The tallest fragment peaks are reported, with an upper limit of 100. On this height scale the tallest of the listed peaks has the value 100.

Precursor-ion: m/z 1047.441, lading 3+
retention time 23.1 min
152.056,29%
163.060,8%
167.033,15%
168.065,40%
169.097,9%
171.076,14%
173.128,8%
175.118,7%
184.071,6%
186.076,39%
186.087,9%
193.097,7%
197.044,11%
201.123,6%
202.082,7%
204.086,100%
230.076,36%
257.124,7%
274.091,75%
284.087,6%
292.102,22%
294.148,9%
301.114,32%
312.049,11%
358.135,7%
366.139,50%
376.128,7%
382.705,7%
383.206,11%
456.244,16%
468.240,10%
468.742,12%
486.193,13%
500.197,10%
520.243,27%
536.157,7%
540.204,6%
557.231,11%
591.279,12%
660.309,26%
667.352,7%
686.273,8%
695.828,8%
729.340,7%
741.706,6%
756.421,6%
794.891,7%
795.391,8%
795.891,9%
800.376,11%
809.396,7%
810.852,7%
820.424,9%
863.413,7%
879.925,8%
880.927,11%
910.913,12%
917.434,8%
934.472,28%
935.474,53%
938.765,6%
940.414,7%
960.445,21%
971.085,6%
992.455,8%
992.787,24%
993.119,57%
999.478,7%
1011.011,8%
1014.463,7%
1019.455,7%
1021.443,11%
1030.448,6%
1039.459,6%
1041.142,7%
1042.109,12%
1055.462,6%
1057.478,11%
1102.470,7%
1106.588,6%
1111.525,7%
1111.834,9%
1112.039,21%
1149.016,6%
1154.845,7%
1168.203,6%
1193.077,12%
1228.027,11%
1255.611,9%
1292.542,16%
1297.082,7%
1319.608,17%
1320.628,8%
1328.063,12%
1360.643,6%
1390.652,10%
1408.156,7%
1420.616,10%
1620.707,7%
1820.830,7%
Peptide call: NDAGQAEC(+57.02)SC(+57.02)QVTVDDAPASEN(+0.98)TKAPEM(+15.99)K, very low
Fragment matches: 202.082 is a2, 230.076 is b2, 257.124 is internal-AGQ, 284.087 is b3-17, 294.148 is y2, 301.114 is b3, 358.135 is b4, 376.128 is internal-SC(+57.02)Q, 456.244 is y4-64, 486.193 is b5, 500.197 is internal-PASEN(+0.98), 520.243 is y4, 536.157 is internal-C(+57.02)SC(+57.02)Q, 540.204 is b6-17, 557.231 is b6, 591.279 is y5, 660.309 is y12(2+), 686.273 is b7, 695.828 is y13(2+), 756.421 is y7-64, 810.852 is y15(2+), 820.424 is y7, 910.913 is y17(2+), 917.434 is y8-18, 960.445 is y18(2+), 971.085 is y27(3+), 1228.027 is y22(2+), 1255.611 is y12-64, 1292.542 is y23(2+), 1319.608 is y12, 1328.063 is y24(2+), 1390.652 is y13, 1420.616 is y26(2+), 1620.707 is y15, 1820.830 is y17

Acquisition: Protease used: trypsin. The fragments were produced by HCD.